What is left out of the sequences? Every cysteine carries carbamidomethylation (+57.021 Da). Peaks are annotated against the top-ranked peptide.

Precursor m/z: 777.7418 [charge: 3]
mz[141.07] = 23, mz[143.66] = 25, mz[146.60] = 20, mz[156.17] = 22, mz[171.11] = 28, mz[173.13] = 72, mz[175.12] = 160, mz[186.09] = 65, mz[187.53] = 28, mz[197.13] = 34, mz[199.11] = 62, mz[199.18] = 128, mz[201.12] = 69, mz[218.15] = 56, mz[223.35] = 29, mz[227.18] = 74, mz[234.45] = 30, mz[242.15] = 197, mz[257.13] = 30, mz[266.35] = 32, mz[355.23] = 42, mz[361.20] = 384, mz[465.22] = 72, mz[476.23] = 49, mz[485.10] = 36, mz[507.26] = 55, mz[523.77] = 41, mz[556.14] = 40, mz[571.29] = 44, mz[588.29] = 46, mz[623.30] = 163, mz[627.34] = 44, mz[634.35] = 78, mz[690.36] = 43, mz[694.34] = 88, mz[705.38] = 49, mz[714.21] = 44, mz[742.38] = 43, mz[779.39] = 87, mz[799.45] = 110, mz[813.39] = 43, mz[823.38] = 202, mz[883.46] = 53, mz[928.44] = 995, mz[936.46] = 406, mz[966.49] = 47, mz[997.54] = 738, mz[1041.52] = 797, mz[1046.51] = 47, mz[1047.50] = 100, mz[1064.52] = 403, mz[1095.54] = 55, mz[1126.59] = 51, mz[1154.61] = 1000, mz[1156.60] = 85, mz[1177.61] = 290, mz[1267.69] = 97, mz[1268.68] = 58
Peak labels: y2 +AK (218.15), y4 +EE (476.23), y5 +F (623.30), y6 +A (694.34), y7 +E (823.38), y8 +L (936.46), y9 +Q (1064.52), y10 +I (1177.61), b5 (627.34), b6 +D (742.38), b7 +A (813.39), b8 +D (928.44), b9 +L (1041.52), b10 +L (1154.61), b11 +I (1267.69), b11++ (634.35), y2-NH3 (201.12), y9-H2O (1046.51), y9-NH3 (1047.50), y9-H2O++ (523.77), internal-LL-CO (199.18), internal-LL (227.18), internal-IQ (242.15), internal-LIQ (355.23)
Best hit: LRDLEDADLLIQLEAFEEAK, probability 99%
Formula: C103H167N25O36
Monoisotopic mass: 2330.2006 Da
Matched intensity: 66%
Bonds covered: 13 of 19
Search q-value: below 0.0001
Source protein: Inverted formin-2 (INF2, Q27J81)
Species: Homo sapiens
Neutral mass: 2330.204 Da

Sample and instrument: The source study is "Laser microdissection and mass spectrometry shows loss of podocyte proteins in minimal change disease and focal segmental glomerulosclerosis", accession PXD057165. The sample was obtained from Homo sapiens. Recorded for this sample: material: kidney glomeruli (laser-microdissected, FFPE biopsy); clinical group: membranous nephropathy. Digestion protease: trypsin. The mass spectrometer used for acquisition was Q Exactive.